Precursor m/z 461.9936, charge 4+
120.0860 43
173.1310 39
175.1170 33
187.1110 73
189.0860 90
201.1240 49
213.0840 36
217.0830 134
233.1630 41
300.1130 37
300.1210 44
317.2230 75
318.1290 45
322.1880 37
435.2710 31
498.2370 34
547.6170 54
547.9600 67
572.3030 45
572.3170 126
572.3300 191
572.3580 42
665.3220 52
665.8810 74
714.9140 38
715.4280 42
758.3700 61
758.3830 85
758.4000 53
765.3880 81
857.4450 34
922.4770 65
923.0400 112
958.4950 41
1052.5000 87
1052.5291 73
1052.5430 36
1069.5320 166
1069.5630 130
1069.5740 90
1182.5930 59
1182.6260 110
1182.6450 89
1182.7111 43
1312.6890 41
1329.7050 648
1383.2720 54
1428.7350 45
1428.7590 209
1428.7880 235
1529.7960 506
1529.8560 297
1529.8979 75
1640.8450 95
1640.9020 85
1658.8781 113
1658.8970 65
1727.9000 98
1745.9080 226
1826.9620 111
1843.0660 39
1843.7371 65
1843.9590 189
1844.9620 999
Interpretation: VSETVFLPREDHLFR - firm, 99%
Formula: C84H129N23O24; Calculated mass: 1843.9581 Da; Error: -6.9 ppm; Explained intensity: 52%; Protein: HLA class II histocompatibility antigen, DR alpha chain (HLA-DRA, P01903); Protein positions: 157-171; Neutral mass: 1843.945 Da
Fragment matches: {"175.12": "y1", "187.11": "b2", "300.12": "internal SET-H2O", "318.13": "internal SET", "322.19": "y2", "435.27": "y3", "572.33": "y4", "758.40": "b7-H2O", "1052.53": "y8-NH3", "1069.56": "y8", "1182.65": "y9", "1312.69": "y10-NH3", "1329.71": "y10", "1428.79": "y11", "1529.80": "y12", "1640.85": "y13-H2O", "1658.88": "y13", "1727.90": "y14-H2O", "1745.91": "y14", "1844.96": "prec"}

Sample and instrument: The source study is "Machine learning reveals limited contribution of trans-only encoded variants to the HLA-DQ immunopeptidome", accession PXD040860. Species sampled: Homo sapiens. HLA-DQ affinity purification with SPVL3 antibody from cell pellets, acid elution, offline C18 RP-HPLC fractionation at pH 2 (2-min fractions), with iRT peptides added; nanoLC C18 gradient, TripleTOF 5600, positive mode IDA with CID. Sample details: run type: fraction series; strain: IHW09072; material: HLA-homozygous B lymphoblastoid cells; medium: RPMI with 15% fetal bovine serum and sodium pyruvate; extract: HLA-DQ-bound peptides (SPVL3 antibody affinity eluate); fraction: RP-HPLC fraction 22. No enzymatic digestion preceded the measurement of these peptides. Spectra from TripleTOF 5600.